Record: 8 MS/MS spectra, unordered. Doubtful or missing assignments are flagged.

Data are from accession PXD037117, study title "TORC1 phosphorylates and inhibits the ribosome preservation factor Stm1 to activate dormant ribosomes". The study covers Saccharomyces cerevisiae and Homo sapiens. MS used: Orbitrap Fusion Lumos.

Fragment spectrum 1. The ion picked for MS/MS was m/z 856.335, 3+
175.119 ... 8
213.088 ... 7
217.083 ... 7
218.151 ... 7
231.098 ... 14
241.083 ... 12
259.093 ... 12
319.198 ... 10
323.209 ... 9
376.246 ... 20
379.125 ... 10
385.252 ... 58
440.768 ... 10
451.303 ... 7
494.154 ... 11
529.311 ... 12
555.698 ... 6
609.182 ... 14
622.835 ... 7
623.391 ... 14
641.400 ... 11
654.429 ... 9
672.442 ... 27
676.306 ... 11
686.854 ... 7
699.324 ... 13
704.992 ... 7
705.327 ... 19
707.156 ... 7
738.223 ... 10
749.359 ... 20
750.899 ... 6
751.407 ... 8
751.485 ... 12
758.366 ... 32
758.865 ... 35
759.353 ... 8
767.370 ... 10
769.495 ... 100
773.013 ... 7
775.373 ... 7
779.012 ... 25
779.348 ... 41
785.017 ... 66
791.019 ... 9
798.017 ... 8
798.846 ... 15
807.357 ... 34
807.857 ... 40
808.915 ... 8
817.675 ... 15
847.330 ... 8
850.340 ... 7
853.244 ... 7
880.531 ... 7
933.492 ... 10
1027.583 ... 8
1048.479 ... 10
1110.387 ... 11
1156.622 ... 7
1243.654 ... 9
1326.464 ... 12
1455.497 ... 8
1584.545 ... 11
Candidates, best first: {"EES(+79.97)S(+79.97)DDEDKESEEEPPKKTAK": 0.98}
Molecular formula: C97H157N25O52P2; Bonds covered: 10 of 20; Observed mass: 2565.983 Da; Residues whose order the peaks leave open: S3-D8, P16-K18, A20-K21
Peaks accounted for: 769.495 -> y7; 385.252 -> y7 2+; 672.442 -> y6; 376.246 -> y7-H2O 2+; 623.391 -> int(PPKKTA); 231.098 -> a2; 241.083 -> b2-H2O; 751.485 -> y7-H2O; 259.093 -> b2; 319.198 -> y3; 440.768 -> y8-H2O 2+; 323.209 -> int(PPK); 1243.654 -> y11; 654.429 -> y6-H2O; 1027.583 -> y9; 751.407 -> y13 2+ isotope; 686.854 -> y12 2+; 451.303 -> int(PPKK); 1156.622 -> y10; 850.340 -> prec-H2O 3+; 880.531 -> y8-H2O; 218.151 -> y2; 750.899 -> y13 2+

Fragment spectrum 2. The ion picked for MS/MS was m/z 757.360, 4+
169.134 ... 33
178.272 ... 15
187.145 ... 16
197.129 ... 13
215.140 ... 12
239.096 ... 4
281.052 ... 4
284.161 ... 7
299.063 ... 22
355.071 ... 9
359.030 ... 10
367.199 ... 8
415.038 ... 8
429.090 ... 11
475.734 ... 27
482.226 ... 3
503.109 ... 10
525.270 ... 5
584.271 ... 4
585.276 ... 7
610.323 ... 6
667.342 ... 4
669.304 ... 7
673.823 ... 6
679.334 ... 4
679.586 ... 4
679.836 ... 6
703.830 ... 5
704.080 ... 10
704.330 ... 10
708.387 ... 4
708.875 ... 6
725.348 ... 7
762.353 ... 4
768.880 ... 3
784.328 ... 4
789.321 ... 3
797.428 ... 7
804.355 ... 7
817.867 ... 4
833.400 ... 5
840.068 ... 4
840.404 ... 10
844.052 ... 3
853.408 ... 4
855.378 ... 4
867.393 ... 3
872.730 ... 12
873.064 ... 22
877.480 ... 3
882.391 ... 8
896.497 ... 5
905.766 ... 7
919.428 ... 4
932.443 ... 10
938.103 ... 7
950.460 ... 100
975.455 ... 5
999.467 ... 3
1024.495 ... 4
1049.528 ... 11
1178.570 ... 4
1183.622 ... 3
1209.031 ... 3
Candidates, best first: {"LTPVSLSNS(+79.97)PIKGADC(+57.02)QEVPQDKDGYK": 0.60, "LTPVSLS(+79.97)NSPIKGADC(+57.02)QEVPQDKDGYK": 0.15, "LTPVS(+79.97)LSNSPIKGADC(+57.02)QEVPQDKDGYK": 0.15}
Observed mass: 3025.411 Da
Peaks accounted for (first sequence): 950.460 -> y8; 475.734 -> y8 2+; 873.064 -> y23 3+ isotope; 187.145 -> a2; 197.129 -> b2-H2O; 872.730 -> y23 3+; 215.140 -> b2; 1049.528 -> y9; 932.443 -> y8-H2O; 704.080 -> y25 4+ isotope; 704.330 -> y25 4+ 2nd isotope; 367.199 -> y3; 284.161 -> int(PVS); 725.348 -> y6; 938.103 -> y25 3+; 610.323 -> y5; 525.270 -> y9 2+; 703.830 -> y25 4+; 584.271 -> int(PQDKD); 1178.570 -> y10; 817.867 -> y14-H2O 2+; 1024.495 -> y18 2+; 853.408 -> y7; 855.378 -> y15 2+; 919.428 -> y16 2+; 482.226 -> y4

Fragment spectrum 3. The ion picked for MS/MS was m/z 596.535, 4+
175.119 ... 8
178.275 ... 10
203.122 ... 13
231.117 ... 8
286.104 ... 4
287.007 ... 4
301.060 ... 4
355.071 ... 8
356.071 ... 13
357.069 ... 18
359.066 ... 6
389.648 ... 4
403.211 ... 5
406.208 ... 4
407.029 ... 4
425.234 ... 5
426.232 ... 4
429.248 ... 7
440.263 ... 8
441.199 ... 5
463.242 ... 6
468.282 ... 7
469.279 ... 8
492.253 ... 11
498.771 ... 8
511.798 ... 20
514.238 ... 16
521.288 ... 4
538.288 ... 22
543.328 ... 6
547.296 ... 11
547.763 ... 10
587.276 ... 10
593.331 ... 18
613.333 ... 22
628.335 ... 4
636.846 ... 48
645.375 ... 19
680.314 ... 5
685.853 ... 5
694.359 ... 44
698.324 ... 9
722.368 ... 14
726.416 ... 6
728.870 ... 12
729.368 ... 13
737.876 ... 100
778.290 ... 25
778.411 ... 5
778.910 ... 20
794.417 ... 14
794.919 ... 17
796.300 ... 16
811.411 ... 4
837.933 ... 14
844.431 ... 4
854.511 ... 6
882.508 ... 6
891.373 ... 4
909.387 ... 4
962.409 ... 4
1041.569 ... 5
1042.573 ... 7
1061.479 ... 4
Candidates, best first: {"NSRSS(+79.97)PSLSDSYSHLSGRPIR": 0.60, "NSRS(+79.97)SPSLSDSYSHLSGRPIR": 0.20, "NS(+79.97)RSSPSLSDSYSHLSGRPIR": 0.20}
Observed mass: 2382.111 Da
Peaks accounted for (first sequence): 737.876 -> y13 2+; 636.846 -> y11 2+; 694.359 -> y12 2+; 778.290 -> b7-H2O; 511.798 -> y9 2+; 593.331 -> y10 2+; 794.919 -> y14 2+ isotope; 796.300 -> b7; 514.238 -> b5-H3PO4; 794.417 -> y14 2+; 837.933 -> y15 2+; 729.368 -> y13-NH3 2+; 728.870 -> y13-H2O 2+; 492.253 -> y13 3+; 587.276 -> int(PSLSDS); 698.324 -> b7-H3PO4; 175.119 -> y1; 468.282 -> y8 2+; 463.242 -> y12 3+; 685.853 -> y12-NH3 2+; 628.335 -> y11-NH3 2+; 811.411 -> b8-H3PO4; 909.387 -> b8; 406.208 -> b8-H3PO4 2+; 891.373 -> b8-H2O; 389.648 -> b7-H2O 2+

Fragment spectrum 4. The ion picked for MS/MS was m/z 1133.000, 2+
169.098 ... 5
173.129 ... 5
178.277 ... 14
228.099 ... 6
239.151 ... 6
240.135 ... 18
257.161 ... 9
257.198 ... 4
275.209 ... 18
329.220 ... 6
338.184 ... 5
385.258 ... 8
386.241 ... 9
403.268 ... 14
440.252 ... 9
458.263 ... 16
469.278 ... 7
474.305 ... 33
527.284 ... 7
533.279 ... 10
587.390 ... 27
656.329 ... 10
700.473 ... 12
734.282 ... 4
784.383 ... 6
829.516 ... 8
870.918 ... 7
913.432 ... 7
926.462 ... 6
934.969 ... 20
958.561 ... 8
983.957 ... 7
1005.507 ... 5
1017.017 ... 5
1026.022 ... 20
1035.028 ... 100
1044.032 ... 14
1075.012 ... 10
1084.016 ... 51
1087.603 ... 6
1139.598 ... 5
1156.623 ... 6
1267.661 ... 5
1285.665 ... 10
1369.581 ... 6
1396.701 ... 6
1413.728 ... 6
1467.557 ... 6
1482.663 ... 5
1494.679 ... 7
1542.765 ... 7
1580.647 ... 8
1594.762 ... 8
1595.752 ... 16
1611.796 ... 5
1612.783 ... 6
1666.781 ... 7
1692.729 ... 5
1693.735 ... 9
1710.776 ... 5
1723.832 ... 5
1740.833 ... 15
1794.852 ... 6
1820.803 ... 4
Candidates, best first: {"SLKES(+79.97)EQES(+79.97)EEEILAQKK": 0.99}
Molecular formula: C88H151N23O42P2; Bonds covered: 10 of 17; Observed mass: 2263.985 Da; Residues whose order the peaks leave open: S1-K3, S5-S9
Peaks accounted for: 1084.016 -> prec-H3PO4 2+; 474.305 -> y4; 587.390 -> y5; 275.209 -> y2; 458.263 -> b4; 403.268 -> y3; 700.473 -> y6; 1285.665 -> y11-H3PO4; 656.329 -> b6-H3PO4; 1693.735 -> b14-H3PO4; 440.252 -> b4-H2O; 386.241 -> y3-NH3; 257.161 -> int(QK); 958.561 -> y8; 1580.647 -> b13-H3PO4; 829.516 -> y7; 385.258 -> y3-H2O; 983.957 -> y16-H3PO4 2+; 913.432 -> b8-H3PO4; 527.284 -> b5-H3PO4; 1542.765 -> y13-H3PO4; 1494.679 -> y12-NH3; 1156.623 -> y10-H3PO4; 1467.557 -> b12-H3PO4; 1087.603 -> y9; 1413.728 -> y12-H3PO4; 329.220 -> b3; 784.383 -> b7-H3PO4; 173.129 -> a2; 257.198 -> y2-H2O; 734.282 -> b12-H3PO4 2+

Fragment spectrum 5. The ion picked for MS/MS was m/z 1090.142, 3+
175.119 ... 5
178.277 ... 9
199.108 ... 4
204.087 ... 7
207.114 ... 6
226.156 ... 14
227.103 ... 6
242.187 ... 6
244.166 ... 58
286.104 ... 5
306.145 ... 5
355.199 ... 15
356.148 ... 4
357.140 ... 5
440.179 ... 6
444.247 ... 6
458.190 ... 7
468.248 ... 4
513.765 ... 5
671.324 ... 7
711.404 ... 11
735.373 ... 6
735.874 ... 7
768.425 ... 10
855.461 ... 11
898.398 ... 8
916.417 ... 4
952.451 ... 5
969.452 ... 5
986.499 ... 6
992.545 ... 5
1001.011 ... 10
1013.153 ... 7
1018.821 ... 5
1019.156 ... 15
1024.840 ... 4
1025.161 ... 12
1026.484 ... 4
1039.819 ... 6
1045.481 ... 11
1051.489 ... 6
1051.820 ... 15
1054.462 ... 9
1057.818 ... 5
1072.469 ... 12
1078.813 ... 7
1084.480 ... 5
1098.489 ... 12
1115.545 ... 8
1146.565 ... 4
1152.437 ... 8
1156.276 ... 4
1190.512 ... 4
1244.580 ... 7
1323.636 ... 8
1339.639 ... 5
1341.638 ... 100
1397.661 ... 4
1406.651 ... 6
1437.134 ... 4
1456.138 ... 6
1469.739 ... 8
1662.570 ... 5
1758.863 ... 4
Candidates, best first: {"ESSATSS(+79.97)QRSS(+79.97)PYGTLKPEEMSGPGLAEPK": 0.15, "ESSATS(+79.97)SQRSS(+79.97)PYGTLKPEEMSGPGLAEPK": 0.15, "ESS(+79.97)ATSSQRSS(+79.97)PYGTLKPEEMSGPGLAEPK": 0.10, "ESSATSSQRS(+79.97)S(+79.97)PYGTLKPEEMSGPGLAEPK": 0.10}
Observed mass: 3267.404 Da
Peaks accounted for (first sequence): 1341.638 -> y13; 244.166 -> y2; 355.199 -> y3-H2O; 226.156 -> y2-H2O; 711.404 -> y7; 855.461 -> y9; 1001.011 -> y19 2+; 768.425 -> y8; 1115.545 -> y11; 1469.739 -> y14; 1323.636 -> y13-H2O; 735.874 -> y14 2+ isotope; 1244.580 -> y12; 671.324 -> y13 2+; 458.190 -> b5-H2O; 242.187 -> int(LK); 227.103 -> int(PE); 735.373 -> y14 2+; 986.499 -> y10; 444.247 -> y4; 357.140 -> b4-H2O; 286.104 -> b3-H2O; 468.248 -> int(PGLAE); 356.148 -> int(PEE); 916.417 -> b9-H3PO4; 199.108 -> int(PE-CO)

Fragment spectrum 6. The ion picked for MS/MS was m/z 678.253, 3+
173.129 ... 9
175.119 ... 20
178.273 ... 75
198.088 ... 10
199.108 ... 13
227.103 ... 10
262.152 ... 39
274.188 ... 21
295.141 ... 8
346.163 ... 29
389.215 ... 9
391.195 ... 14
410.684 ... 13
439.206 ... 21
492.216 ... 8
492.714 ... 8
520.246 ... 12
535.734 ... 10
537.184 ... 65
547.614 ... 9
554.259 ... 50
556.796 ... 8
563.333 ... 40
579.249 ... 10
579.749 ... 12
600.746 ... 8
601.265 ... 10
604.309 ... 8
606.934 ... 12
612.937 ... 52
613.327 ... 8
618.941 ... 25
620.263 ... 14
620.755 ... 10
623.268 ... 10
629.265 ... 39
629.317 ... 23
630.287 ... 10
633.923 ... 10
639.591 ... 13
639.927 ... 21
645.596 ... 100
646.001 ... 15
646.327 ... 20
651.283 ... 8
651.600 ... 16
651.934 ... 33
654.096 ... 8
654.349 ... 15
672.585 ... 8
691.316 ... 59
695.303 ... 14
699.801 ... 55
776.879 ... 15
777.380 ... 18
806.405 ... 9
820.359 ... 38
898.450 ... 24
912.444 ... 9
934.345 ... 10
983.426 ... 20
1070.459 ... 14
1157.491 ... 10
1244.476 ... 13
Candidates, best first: {"S(+79.97)RSGS(+79.97)PGSSSYEHYESR": 0.55, "SRS(+79.97)GS(+79.97)PGSSSYEHYESR": 0.30, "S(+79.97)RS(+79.97)GSPGSSSYEHYESR": 0.10}
Observed mass: 2031.737 Da
Peaks accounted for (first sequence): 645.596 -> prec-H3PO4 3+; 537.184 -> b5-H3PO4; 691.316 -> y5; 699.801 -> y12 2+; 554.259 -> y4; 262.152 -> y2; 820.359 -> y6; 346.163 -> y5 2+; 983.426 -> y7; 175.119 -> y1; 391.195 -> y3; 1070.459 -> y8; 410.684 -> y6 2+; 579.749 -> y9 2+ isotope; 535.734 -> y8 2+; 579.249 -> y9 2+; 1157.491 -> y9; 672.585 -> prec-NH3 3+; 492.714 -> y7 2+ isotope; 492.216 -> y7 2+

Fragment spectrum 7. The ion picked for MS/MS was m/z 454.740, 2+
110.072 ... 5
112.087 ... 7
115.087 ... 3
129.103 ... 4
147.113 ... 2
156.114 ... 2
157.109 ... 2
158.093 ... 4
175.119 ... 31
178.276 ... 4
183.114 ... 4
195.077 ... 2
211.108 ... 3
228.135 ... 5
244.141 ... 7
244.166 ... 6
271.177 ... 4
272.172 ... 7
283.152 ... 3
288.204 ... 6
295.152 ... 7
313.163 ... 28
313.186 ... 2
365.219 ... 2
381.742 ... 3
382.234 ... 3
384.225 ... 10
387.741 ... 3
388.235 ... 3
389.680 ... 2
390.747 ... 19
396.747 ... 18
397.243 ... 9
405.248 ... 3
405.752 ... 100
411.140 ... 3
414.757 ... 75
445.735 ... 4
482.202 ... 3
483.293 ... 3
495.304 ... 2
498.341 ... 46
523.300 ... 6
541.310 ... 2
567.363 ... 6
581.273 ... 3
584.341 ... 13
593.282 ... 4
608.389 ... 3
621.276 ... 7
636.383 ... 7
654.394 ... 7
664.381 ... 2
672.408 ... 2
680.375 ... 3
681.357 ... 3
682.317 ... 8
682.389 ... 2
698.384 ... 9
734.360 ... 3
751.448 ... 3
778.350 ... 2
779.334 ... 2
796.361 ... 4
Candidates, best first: {"RSS(+79.97)PLLR": 0.99}
Molecular formula: C35H66N13O13P; Bonds covered: 4 of 6; Observed mass: 907.465 Da; Residues whose order the peaks leave open: R1-S2, P4-L5
Peaks accounted for: 405.752 -> prec-H3PO4 2+; 498.341 -> y4; 175.119 -> y1; 313.163 -> b3-H3PO4; 654.394 -> y6-H3PO4; 636.383 -> b6-H3PO4; 112.087 -> immonium R-NH3; 621.276 -> b5; 244.141 -> b2; 567.363 -> y5-H3PO4; 288.204 -> y2; 523.300 -> b5-H3PO4; 271.177 -> y2-NH3; 158.093 -> y1-NH3; 593.282 -> a5; 445.735 -> prec-H2O 2+; 411.140 -> b3; 734.360 -> b6; 157.109 -> y1-H2O

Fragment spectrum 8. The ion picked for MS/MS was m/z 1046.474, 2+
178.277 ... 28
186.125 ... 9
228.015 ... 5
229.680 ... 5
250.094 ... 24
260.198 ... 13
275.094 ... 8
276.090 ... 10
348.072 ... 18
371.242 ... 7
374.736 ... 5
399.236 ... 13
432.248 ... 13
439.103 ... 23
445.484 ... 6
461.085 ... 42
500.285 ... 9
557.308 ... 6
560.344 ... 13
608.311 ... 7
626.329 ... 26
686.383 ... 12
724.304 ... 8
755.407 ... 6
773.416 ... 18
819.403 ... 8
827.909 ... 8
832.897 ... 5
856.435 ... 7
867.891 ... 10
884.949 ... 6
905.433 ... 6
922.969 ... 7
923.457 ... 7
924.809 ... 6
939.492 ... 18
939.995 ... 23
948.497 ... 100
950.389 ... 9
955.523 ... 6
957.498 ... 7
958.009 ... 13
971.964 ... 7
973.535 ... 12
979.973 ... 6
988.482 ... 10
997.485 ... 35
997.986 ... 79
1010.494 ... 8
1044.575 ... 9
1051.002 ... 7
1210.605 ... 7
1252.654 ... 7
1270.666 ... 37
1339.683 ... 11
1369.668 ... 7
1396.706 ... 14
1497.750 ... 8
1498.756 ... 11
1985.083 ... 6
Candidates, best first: {"GKGGVTGS(+79.97)PEASISGS(+79.97)KGDLK": 0.80, "GKGGVTGS(+79.97)PEASIS(+79.97)GSKGDLK": 0.15}
Observed mass: 2090.933 Da
Peaks accounted for (first sequence): 997.986 -> prec-H3PO4 2+ isotope; 1270.666 -> y13-H3PO4; 997.485 -> prec-H3PO4 2+; 626.329 -> b8-H3PO4; 773.416 -> y8-H3PO4; 260.198 -> y2; 399.236 -> b5; 432.248 -> y4; 560.344 -> y5; 686.383 -> y7-H3PO4; 973.535 -> y10-H3PO4; 867.891 -> b19-H3PO4 2+; 1044.575 -> y11-H3PO4; 186.125 -> b2; 500.285 -> b6; 724.304 -> b8; 1010.494 -> b12-H3PO4; 923.457 -> b11-H3PO4; 371.242 -> a5; 1210.605 -> b14-H3PO4; 557.308 -> b7